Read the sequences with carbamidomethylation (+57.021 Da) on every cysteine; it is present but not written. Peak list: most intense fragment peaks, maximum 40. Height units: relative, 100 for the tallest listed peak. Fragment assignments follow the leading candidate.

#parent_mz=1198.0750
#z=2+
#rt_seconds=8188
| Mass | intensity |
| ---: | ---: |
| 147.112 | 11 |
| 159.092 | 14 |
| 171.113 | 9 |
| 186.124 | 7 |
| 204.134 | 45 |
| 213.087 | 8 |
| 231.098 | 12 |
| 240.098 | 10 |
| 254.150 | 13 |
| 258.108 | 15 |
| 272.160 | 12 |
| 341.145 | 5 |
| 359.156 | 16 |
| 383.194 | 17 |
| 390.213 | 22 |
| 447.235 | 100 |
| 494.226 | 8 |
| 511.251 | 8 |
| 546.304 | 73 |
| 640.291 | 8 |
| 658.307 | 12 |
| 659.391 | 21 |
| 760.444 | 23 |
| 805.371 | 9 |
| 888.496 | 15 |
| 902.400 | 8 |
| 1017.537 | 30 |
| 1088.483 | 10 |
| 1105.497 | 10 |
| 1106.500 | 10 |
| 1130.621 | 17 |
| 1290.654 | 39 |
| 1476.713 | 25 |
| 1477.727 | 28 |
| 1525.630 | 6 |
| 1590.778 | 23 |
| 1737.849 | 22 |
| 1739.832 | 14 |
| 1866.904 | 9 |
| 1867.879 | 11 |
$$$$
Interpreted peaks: [(447.24, "y4"), (546.30, "y5"), (204.13, "y2"), (1290.65, "y11"), (1017.54, "y9"), (1477.73, "y12 isotope"), (1476.71, "y12"), (760.44, "y7"), (1590.78, "y13"), (1737.85, "y14"), (390.21, "y3"), (659.39, "y6"), (383.19, "b4-H2O"), (1130.62, "y10"), (359.16, "internal-TEQ"), (888.50, "y8"), (258.11, "internal-EQ"), (159.09, "Imm-W"), (254.15, "b3-H2O"), (231.10, "internal-TE"), (272.16, "b3"), (658.31, "b6"), (147.11, "y1"), (240.10, "internal-EQ-H2O"), (1088.48, "b9-NH3"), (1106.50, "b9 isotope"), (1105.50, "b9"), (805.37, "b7"), (1866.90, "y15"), (171.11, "b2"), (640.29, "b6-H2O"), (511.25, "b5-H2O"), (902.40, "b8-NH3"), (213.09, "internal-TE-H2O"), (186.12, "y2-H2O"), (341.15, "internal-TEQ-H2O")]
Assignment: GLTEQEFNWCIEQTIVGWGK, probability 99%
PTMs: only the fixed ones | Formula: C108H159N27O33S | Calculated monoisotopic mass: 2394.1314 Da | Share of listed intensity explained: 95% | Cleavages seen: 17 of 19 | From protein: Adenosylhomocysteinase (ahcY, Q6MNC0) | Location: 130-149 | Neutral mass: 2394.135 Da | Residues whose order the peaks leave open: G1-L2, E4-Q5

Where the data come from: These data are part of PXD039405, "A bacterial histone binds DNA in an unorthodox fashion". Experimental condition: organism: Bdellovibrio bacteriovorus; material: cells; extract: whole cell extract; method: Q Exactive, HCD, 120 min gradient. Digested with trypsin. Fragmentation used: HCD.